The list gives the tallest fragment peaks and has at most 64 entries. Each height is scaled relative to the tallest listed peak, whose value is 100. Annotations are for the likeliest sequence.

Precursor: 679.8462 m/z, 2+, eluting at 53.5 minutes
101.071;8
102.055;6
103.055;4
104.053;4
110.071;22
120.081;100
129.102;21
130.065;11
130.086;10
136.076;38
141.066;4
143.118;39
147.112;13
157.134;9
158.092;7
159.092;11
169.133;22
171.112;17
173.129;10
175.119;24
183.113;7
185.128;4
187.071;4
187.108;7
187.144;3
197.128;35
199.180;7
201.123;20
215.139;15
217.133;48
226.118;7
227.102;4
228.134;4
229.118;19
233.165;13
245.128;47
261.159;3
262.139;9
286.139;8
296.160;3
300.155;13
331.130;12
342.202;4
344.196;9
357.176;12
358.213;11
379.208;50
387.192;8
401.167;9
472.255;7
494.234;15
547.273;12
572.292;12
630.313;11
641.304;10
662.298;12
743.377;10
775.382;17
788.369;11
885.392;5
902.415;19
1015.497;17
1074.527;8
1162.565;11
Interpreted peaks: y1 at 175.119, y3 at 379.208, y4 at 494.234, y5 at 641.304, y6 at 788.369, y7 at 902.415, y8 at 1015.497, y9 at 1162.565, y10++ at 630.313, b2 at 197.128, b3 at 344.196, y1-NH3 at 158.092, y7-NH3 at 885.392, a2 at 169.133, internal PFI at 358.213, internal PFIN at 472.255, F immonium at 120.081
Possible identities:
1. VPFINFFDGFR (medium)
2. VPFLNFFDGFR (very low)
I/L variants: identical fragment masses.
Neutral mass: 1357.678 Da

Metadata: The peptides come from proteins digested with trypsin. For these measurements the instrument was Q Exactive and fragmentation was done by HCD.